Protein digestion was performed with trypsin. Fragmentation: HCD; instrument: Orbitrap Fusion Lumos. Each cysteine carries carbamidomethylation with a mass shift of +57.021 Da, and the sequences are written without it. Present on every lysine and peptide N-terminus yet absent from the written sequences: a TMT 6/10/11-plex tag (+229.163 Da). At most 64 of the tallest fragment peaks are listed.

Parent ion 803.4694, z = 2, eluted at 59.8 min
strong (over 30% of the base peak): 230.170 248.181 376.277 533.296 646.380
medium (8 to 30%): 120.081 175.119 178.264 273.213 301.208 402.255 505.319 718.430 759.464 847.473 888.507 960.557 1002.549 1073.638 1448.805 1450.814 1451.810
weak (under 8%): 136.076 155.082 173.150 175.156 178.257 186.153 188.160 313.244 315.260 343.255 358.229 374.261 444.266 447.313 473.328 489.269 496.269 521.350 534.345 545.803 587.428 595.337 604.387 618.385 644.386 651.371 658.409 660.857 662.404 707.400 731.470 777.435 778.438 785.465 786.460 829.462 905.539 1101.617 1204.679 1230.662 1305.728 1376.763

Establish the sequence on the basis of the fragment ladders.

Precursor m/z = 803.4694, charge = 2+, neutral mass = 1604.924 Da.

y-ion ladder, read starting at the C-terminus, from H2O plus a proton (19.018):
y1 376.277: +357.259 = K(+229.16)
y2 505.319: +129.042 = E
y3 604.387: +99.068 = V
y4 718.430: +114.043 = N
y5 847.473: +129.043 = E
y6 960.557: +113.084 = L/I
y7 1073.638: +113.081 = L/I
y8 1204.679: +131.041 = M
y9 1305.728: +101.049 = T
Gap between the last y ion and the whole peptide (MH+): 300.20 = A with the terminal +229.16

Here is the b series, read from the N-terminus and starting from a proton (1.007):
b1 301.208: +300.201 = A with the terminal +229.16
b2 402.255: +101.047 = T
b3 533.296: +131.041 = M
b4 646.380: +113.084 = L/I
b5 759.464: +113.084 = L/I
b6 888.507: +129.043 = E
b7 1002.549: +114.042 = N
b8 1101.617: +99.068 = V
b9 1230.662: +129.045 = E
From the final b ion to the whole peptide (MH+ minus water): 357.26 = K(+229.16)

The match is the peptide ATMLIENVEK. Its calculated mass is 1604.921 Da. Telling L from I takes more than these masses.

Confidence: 99%
Annotation: [(376.277, "y1"), (505.319, "y2"), (604.387, "y3"), (718.430, "y4"), (847.473, "y5"), (960.557, "y6"), (1073.638, "y7"), (1204.679, "y8"), (1305.728, "y9"), (301.208, "b1"), (402.255, "b2"), (533.296, "b3"), (646.380, "b4"), (759.464, "b5"), (888.507, "b6"), (1002.549, "b7"), (1101.617, "b8"), (1230.662, "b9"), (829.462, "y5-H2O"), (273.213, "a1"), (374.261, "a2"), (618.385, "a4"), (731.470, "a5"), (230.170, "intact tag")]